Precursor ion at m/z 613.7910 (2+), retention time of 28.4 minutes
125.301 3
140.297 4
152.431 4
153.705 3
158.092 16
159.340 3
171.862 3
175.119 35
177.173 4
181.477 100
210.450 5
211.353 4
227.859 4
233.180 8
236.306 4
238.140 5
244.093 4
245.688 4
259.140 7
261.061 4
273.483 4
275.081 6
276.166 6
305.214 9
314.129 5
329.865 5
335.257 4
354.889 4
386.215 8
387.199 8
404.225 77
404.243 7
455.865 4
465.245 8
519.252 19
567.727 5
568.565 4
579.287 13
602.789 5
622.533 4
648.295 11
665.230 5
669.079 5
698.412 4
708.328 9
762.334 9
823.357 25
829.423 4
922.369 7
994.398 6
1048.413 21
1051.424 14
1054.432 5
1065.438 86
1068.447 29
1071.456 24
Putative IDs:
#1 (+304.21)-C(+57.02)NEDQTR (0.99)
Molecular formula: C41[13C]7H80N14[15N]2O19S | Theoretical neutral mass: 1225.5682 Da | Error: -0.6 ppm | Matched intensity: 37% | Measured neutral mass: 1225.567 Da | Order not shown by the fragments: none
Fragment matches:
158.09  y1-NH3
175.12  y1
259.14  y2-NH3
276.17  y2
305.21  whole tag
386.22  y3-H2O
387.20  y3-NH3
404.23  y3
465.25  b1
519.25  y4
579.29  b2
648.30  y5
708.33  b3
762.33  y6
823.36  b4

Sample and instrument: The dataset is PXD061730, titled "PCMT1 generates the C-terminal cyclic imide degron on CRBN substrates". Organisms in this study: Homo sapiens and Mus musculus. Proteolysis was carried out with trypsin. Measured on Orbitrap Eclipse (HCD).